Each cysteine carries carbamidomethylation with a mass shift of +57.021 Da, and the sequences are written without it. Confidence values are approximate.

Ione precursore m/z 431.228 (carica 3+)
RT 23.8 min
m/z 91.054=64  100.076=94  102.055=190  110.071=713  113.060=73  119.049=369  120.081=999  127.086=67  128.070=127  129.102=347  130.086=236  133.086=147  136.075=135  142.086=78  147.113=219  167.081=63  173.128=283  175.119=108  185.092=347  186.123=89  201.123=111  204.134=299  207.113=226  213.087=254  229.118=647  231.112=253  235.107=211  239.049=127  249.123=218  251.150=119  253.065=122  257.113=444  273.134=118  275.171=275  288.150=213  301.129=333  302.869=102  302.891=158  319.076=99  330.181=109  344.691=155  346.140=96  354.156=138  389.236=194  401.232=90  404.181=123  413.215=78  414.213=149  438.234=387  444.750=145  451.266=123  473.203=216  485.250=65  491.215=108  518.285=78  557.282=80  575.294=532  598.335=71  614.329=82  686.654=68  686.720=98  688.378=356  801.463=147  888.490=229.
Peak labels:
147.113 y1+
204.134 y2+
275.171 y3+
438.234 y4+
575.294 y5+
288.150 y5++
688.378 y6+
344.691 y6++
801.463 y7+
401.232 y7++
888.490 y8+
444.750 y8++
518.285 y9++
128.070 b1+
257.113 b2+
404.181 b3+
491.215 b4+
129.102 y1-H2O+
130.086 y1-NH3+
186.123 y2-H2O+
473.203 b4-H2O+
100.076 a1+
229.118 a2+
173.128 SI-CO internal
201.123 SI internal
207.113 FS-CO internal
235.107 FS internal
251.150 IH internal
273.134 HY-CO internal
301.129 HY internal
414.213 IHY internal
451.266 SIIH internal
485.250 IHYA internal
102.055 E immonium
110.071 H immonium
120.081 F immonium
136.075 Y immonium
Leading candidate: [Delta:H(2)C(2)]-TEFSIIHYAGK (0.85)
Bonds covered: 10 of 10 | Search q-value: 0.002 | From protein: Myosin-11 (Myh11, O08638) | Location: 573-583 | Protein's organism: Mus musculus | Residues whose order the peaks leave open: none

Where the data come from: The sample was taken from Mus musculus. Sample details: treatment: IgG control pull-down. Digestion: trypsin. Fragment spectra were generated by HCD and measured on Q Exactive.